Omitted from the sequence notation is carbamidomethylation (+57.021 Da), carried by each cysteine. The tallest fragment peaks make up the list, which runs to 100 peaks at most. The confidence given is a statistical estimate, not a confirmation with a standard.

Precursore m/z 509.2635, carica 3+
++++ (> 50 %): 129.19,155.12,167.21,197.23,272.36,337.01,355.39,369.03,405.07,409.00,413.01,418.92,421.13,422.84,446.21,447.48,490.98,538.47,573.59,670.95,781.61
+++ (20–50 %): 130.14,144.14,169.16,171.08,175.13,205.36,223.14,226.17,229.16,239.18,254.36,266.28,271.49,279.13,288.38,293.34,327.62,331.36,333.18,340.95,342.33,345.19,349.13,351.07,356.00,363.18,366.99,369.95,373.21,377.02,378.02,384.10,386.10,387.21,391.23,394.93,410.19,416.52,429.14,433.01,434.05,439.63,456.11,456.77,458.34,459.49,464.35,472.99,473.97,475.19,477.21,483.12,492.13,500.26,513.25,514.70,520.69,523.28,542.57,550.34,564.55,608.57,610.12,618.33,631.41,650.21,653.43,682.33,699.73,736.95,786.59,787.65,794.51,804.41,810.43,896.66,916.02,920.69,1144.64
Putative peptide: KGPVTFDKDEHPR
Conf.: 99%
Modifications: none; Calculated monoisotopic mass: 1524.7685 Da; Share of listed intensity explained: 15%; Cleavages seen: 9 of 12; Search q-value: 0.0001; From protein: Acetyl-CoA acetyltransferase (DR_1960, Q9RT09); Location: 210-222; Organism: Deinococcus radiodurans; Observed mass: 1524.769 Da; Residues whose order the peaks leave open: P3-V4, T5-F6, E10-H11
Annotation:
- 272.36: y2
- 670.95: y11^2+
- 781.61: y6
- 538.47: y4
- 175.13: y1
- 653.43: y5
- 254.36: y2-18
- 896.66: y7
- 699.73: y12^2+
- 550.34: b10-18^2+
- 169.16: b2-17
- 266.28: b3-17
- 1144.64: y9

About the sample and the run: Enzyme: trypsin. Fragmentation method: HCD. Fragment m/z values are accurate only to about 0.5.